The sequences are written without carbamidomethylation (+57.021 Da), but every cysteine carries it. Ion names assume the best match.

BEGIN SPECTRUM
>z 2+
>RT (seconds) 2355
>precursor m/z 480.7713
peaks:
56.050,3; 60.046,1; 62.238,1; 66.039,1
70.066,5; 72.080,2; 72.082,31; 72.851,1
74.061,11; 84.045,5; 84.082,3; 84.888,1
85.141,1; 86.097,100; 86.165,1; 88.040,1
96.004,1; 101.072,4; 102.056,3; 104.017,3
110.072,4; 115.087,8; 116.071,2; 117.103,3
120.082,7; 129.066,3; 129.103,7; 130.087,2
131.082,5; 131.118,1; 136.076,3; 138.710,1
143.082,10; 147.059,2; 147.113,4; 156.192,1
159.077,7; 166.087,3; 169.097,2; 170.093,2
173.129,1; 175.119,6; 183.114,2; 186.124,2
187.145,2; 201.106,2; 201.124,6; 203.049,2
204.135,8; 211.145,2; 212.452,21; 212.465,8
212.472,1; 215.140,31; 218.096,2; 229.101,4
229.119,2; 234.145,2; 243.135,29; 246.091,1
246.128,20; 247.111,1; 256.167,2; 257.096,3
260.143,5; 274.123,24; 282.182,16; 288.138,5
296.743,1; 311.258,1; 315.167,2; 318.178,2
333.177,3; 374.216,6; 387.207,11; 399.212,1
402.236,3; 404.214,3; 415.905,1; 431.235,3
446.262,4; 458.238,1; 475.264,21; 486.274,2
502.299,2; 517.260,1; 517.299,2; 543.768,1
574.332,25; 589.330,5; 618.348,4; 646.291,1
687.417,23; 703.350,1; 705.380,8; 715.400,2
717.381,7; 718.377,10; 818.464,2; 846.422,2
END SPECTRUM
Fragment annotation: y1 = 147.113, y2 = 204.135, y3 = 333.177, y4 = 404.214, y5 = 517.299, y6 = 618.348, y7 = 705.380, y8 = 818.464, b2 = 143.082, b3 = 256.167, y1-H2O = 129.103, y1-NH3 = 130.087, y2-H2O = 186.124, y3-H2O = 315.167, a2 = 115.087, imm S = 60.046, imm T = 74.061, imm E-H2O = 84.045, imm K-NH3 = 84.082, imm L/I = 86.097, imm E = 102.056
Matches: {"AALSTIAEGK": "confident, 99%"}
Mass error: -0.7 ppm; Bond coverage: 8 of 9; Order not fixed by the main ion series: none

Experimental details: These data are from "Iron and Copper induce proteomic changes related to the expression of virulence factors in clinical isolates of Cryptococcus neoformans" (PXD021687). This one is from Cryptococcus neoformans VNI. Sample details: strain: clinical isolate 2807 (VNI); material: cytoplasmic protein extract of yeast cells; medium: minimal medium. enzyme=trypsin. Tandem mass spectra were obtained on Q Exactive HF.